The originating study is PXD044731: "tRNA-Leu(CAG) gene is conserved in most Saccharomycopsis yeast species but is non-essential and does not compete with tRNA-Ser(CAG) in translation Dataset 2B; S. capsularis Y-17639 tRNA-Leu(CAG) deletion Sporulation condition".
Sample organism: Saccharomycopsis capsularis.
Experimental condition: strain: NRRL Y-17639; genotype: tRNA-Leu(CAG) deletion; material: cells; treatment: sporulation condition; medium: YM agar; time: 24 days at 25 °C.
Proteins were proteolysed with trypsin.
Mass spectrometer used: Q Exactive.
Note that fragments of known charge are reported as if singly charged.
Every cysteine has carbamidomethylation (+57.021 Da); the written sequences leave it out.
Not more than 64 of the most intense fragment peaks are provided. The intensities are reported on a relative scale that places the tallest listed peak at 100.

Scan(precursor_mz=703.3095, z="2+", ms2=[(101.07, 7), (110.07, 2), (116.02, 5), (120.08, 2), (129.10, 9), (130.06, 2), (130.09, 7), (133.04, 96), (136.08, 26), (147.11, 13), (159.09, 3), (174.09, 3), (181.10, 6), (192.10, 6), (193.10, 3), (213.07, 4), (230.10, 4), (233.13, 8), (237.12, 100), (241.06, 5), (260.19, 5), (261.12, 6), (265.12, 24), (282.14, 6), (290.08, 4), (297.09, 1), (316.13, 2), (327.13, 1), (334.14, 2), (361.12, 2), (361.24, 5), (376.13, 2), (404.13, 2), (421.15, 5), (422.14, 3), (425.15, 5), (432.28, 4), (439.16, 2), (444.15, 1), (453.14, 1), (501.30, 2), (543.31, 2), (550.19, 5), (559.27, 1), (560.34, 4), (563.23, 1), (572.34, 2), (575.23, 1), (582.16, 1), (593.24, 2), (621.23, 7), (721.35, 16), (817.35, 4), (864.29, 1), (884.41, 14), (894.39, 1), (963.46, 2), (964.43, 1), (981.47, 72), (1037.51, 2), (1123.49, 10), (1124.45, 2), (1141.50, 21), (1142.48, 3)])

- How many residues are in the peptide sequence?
  Number of residues: 11.

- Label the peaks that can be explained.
  - y1 +K, 147.11
- y2 +L, 260.19
- y3 +T, 361.24
- y4 +A, 432.28
- y6 +CQ[Deamidated], 721.35
- y7 +Y, 884.41
- y8 +P, 981.47
- y9 +C, 1141.50
- b2 +TY, 265.12
- b3 +C, 425.15
- y1-H2O, 129.10
- y1-NH3, 130.09
- y5-H2O, 543.31
- y8-H2O, 963.46
- y8-NH3, 964.43
- y9-H2O, 1123.49
- a2, 237.12
- internal PY-CO, 233.13
- internal PY, 261.12
- internal CQ[Deamidated], 290.08
- internal CQ[Deamidated]A, 361.12
- internal YCP, 421.15
- internal PYCQ[Deamidated], 550.19
- internal PYCQ[Deamidated]A, 621.23
- imm. C(cam), 133.04
- imm. Y, 136.08

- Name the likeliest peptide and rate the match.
  1. TYCPYCQ[Deamidated]ATLK - 0.98